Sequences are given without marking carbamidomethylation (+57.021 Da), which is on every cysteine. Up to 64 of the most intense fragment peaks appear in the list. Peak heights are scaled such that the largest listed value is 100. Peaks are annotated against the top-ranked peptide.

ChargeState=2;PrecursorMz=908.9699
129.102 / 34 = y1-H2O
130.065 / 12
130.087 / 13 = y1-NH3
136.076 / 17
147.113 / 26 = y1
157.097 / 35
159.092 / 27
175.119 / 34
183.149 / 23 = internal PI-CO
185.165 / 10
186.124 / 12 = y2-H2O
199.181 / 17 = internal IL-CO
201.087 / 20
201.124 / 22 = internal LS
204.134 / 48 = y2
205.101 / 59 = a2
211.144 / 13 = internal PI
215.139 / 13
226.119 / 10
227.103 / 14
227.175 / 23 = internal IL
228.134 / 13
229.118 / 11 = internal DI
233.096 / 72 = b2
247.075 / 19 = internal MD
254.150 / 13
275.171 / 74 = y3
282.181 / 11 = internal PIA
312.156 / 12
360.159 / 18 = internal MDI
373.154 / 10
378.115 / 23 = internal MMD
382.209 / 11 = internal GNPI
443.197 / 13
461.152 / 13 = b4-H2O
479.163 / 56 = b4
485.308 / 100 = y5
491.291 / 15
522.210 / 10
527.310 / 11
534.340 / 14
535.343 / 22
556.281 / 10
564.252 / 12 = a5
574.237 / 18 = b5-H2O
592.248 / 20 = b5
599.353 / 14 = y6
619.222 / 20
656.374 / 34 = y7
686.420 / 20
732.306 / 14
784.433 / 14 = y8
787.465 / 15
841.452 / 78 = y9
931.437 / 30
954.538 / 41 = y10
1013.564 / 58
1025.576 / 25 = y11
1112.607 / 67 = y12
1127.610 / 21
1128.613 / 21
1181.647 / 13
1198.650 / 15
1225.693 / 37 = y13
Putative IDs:
* TMMDILSALGQGNPIAGK: 0.99
Elemental formula: C77H133N21O25S2
Matched intensity: 65%
Cleavages seen: 14 of 17
Protein's organism: Aliivibrio salmonicida

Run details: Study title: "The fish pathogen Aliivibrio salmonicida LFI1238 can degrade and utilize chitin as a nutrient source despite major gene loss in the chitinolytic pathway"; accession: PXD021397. The sample was sourced from Aliivibrio salmonicida LFI1238. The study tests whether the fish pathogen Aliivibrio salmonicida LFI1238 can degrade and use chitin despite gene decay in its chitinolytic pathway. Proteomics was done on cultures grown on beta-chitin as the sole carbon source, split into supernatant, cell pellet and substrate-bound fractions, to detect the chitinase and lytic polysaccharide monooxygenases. Sample details: strain: LFI1238; medium: minimal medium with 1% beta-chitin as sole carbon source; time: mid-exponential phase. Digest: trypsin. How were the spectra acquired? On Q Exactive, using HCD.